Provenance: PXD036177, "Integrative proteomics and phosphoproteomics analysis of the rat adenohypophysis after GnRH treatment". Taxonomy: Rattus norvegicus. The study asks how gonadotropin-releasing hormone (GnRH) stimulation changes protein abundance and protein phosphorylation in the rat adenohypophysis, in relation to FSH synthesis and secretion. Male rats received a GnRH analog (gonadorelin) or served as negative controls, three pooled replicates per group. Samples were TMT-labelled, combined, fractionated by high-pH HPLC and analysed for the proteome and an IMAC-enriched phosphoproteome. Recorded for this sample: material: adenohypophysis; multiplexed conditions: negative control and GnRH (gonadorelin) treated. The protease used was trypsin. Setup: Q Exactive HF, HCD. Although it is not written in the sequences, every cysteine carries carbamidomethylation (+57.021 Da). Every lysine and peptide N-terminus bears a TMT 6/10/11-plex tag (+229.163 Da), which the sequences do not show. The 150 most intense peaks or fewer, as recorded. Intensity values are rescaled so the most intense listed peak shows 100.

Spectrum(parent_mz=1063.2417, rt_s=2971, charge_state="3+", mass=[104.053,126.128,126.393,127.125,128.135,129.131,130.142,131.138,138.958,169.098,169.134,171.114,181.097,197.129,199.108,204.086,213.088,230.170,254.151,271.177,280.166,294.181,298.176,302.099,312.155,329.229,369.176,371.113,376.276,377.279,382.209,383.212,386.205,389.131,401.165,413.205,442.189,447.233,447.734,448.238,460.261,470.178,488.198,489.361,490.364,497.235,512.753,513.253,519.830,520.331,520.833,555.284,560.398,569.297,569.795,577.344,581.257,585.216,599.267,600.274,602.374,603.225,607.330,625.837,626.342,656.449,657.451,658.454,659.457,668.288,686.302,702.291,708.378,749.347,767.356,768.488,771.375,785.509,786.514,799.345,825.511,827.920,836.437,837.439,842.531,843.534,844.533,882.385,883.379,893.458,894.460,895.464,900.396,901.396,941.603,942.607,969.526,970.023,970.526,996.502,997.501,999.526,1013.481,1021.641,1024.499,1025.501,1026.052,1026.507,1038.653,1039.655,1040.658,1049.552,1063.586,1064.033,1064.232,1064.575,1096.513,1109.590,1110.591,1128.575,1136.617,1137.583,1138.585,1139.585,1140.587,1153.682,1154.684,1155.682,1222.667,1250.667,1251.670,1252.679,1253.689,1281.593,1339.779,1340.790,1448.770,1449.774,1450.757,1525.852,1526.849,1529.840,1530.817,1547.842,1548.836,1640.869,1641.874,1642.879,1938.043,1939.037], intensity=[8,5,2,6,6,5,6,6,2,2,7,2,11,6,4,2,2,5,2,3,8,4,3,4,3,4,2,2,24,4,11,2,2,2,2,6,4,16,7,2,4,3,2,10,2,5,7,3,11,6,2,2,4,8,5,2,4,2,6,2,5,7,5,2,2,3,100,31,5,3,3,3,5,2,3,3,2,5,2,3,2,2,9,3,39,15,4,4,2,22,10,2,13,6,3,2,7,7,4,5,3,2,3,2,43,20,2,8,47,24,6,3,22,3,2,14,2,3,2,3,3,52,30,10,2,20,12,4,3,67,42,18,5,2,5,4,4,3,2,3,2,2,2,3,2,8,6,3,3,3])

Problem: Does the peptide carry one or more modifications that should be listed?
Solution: Modified: yes (deamidation on N13).

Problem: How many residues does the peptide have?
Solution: The peptide is 26 residues long.

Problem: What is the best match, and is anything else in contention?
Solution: TEFTQGMILPTVN[+0.9840]GESVDPVGQPALK
Match confidence: confident, 98%
Alternatives: none

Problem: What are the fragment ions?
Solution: 657.451 -> y4, 1250.667 -> b9, 1137.583 -> b8, 1038.653 -> y8, 1024.499 -> b7, 1251.670 -> b9 M+1, 842.531 -> y6, 658.454 -> y4 M+1, 1138.585 -> b8 M+1, 1039.655 -> y8 M+1, 376.276 -> y1, 893.458 -> b6, 1025.501 -> b7 M+1, 1153.682 -> y9, 1252.679 -> b9 M+2, 843.534 -> y6 M+1, 1154.684 -> y9 M+1, 519.830 -> y8^2, 382.209 -> int. PVGQ, 181.097 -> int. PT-H2O, 489.361 -> y2, 894.460 -> b6 M+1, 1139.585 -> b8 M+2, 836.437 -> b5, 280.166 -> int. PTV-H2O, 104.053 -> Imm-M, 1026.507 -> b7 M+2, 1640.869 -> y14, 970.023 -> y17^2 M+1, 169.134 -> int. PV-CO, 969.526 -> y17^2, 127.125 -> tag reporter, 520.331 -> y8^2 M+1, 1040.658 -> y8 M+2, 131.138 -> tag reporter, 599.267 -> int. PTVN[+0.9840]GE, 130.142 -> tag reporter, 413.205 -> int. PTVN[+0.9840], 1641.874 -> y14 M+1, 128.135 -> tag reporter, 197.129 -> int. PV, 659.457 -> y4 M+2, 607.330 -> b3, 996.502 -> a7, 708.378 -> b4, 230.170 -> intact tag, 129.131 -> tag reporter, 1339.779 -> y11, 785.509 -> y5, 1253.689 -> b9 M+3, 126.128 -> tag reporter, 329.229 -> y4^2, 302.099 -> int. N[+0.9840]GE, 199.108 -> int. PT, 560.398 -> y3, 1155.682 -> y9 M+2, 377.279 -> y1 M+1, 1340.790 -> y11 M+1, 460.261 -> b2, 844.533 -> y6 M+2, 970.526 -> y17^2 M+2, 1448.770 -> b11, 837.439 -> b5 M+1, 1547.842 -> b12, 1939.037 -> y17 M+1, 941.603 -> y7, 1449.774 -> b11 M+1, 312.155 -> int. VDP, 1938.043 -> y17, 298.176 -> int. PTV, 1109.590 -> a8, 768.488 -> y5-NH3, 1222.667 -> a9, 997.501 -> a7 M+1, 1525.852 -> y13, 1642.879 -> y14 M+2, 389.131 -> int. N[+0.9840]GES, 577.344 -> y9^2, 1526.849 -> y13 M+1, 895.464 -> b6 M+2, 600.274 -> int. PTVN[+0.9840]GE M+1, 490.364 -> y2 M+1, 1548.836 -> b12 M+1, 1140.587 -> b8 M+3, 369.176 -> int. DPVG, 1530.817 -> b12-NH3, 401.165 -> int. VN[+0.9840]GE, 171.114 -> int. PT-CO, 254.151 -> int. PVG, 942.607 -> y7 M+1, 825.511 -> y6-NH3, 1110.591 -> a8 M+1, 213.088 -> int. DP, 786.514 -> y5 M+1, 520.833 -> y8^2 M+2, 169.098 -> int. PA, 383.212 -> int. PVGQ M+1